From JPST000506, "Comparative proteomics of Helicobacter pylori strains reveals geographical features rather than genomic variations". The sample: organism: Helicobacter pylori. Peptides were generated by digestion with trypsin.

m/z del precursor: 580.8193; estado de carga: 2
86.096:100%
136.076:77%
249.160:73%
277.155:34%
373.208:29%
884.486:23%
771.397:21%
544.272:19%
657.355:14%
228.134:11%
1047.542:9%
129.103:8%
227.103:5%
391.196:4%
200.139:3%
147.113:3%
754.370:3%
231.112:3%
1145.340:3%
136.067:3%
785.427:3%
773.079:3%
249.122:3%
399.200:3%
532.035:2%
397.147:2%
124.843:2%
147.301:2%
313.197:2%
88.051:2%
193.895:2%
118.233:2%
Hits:
#1 IYINIGNPEK - 99%
PTMs: none; Theoretical neutral mass: 1159.6237 Da; Mass error: +0.3 ppm; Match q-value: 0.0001; From protein: Phosphoenolpyruvate synthase (ppsA, P56070); Observed mass: 1159.624 Da
Peaks accounted for: 147.113 [y(1)] | 373.208 [y(3)] | 544.272 [y(5)] | 657.355 [y(6)] | 771.397 [y(7)] | 884.486 [y(8)] | 1047.542 [y(9)] | 277.155 [b(2)] | 129.103 [y(1)-H2O] | 754.370 [y(7)-NH3] | 249.160 [a(2)] | 200.139 [IN-CO internal] | 227.103 [PE internal] | 228.134 [IN internal] | 391.196 [YIN internal] | 399.200 [NIGN internal] | 86.096 [imm L/I] | 136.076 [imm Y]